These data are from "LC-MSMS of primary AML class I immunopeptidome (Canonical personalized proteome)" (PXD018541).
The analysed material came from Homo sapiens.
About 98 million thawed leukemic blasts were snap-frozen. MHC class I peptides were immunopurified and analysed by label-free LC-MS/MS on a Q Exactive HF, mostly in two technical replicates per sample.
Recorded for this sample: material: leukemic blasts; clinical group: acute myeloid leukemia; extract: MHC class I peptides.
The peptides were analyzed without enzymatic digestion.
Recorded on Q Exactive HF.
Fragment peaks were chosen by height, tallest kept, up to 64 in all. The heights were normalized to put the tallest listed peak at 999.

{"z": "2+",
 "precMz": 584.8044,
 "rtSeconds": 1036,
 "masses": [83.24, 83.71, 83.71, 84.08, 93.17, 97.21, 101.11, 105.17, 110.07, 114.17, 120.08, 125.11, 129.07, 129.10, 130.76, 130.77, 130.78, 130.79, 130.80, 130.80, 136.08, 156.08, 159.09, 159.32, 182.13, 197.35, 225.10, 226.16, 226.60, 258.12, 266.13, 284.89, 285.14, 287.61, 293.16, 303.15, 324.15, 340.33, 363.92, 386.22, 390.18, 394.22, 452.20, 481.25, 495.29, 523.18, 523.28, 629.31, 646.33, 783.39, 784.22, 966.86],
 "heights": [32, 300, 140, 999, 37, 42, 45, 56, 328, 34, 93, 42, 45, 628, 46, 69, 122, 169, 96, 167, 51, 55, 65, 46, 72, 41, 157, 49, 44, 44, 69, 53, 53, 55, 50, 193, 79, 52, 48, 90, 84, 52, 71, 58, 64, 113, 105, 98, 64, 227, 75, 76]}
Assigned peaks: immonium K-NH3 = 84.08 | immonium H = 110.07 | y6 = 783.39 | y2 = 303.15 | b4 = 523.28 | y5-NH3 = 629.31 | immonium F = 120.08 | b3 = 386.22 | y3 = 390.18 | b2-H2O = 182.13 | internal-WHQ = 452.20 | immonium W = 159.09 | y5 = 646.33 | internal-HQKS = 481.25 | y2-H2O = 285.14 | internal-HQK = 394.22 | a1 = 101.11
Candidate sequences: {"KAWHQKSHF": 0.99}
Modified residues: none | Molecular formula: C55H77N17O12 | Error: +0.4 ppm | Bonds covered: 4 of 8 | Protein: Pre-B-cell leukemia transcription factor-interacting protein 1 (PBXIP1, Q96AQ6) | Position in protein: 458-466